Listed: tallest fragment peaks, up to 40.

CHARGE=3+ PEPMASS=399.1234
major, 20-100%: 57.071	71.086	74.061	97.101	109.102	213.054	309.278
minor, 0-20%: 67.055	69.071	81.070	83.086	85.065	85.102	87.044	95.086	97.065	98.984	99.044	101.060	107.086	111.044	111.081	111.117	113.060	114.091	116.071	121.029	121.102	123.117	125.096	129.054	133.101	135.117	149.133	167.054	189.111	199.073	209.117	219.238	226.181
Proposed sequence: unassigned
Neutral mass: 1194.348 Da

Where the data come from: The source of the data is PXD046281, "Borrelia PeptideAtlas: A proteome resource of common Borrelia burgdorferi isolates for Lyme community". Sample species: Borreliella burgdorferi.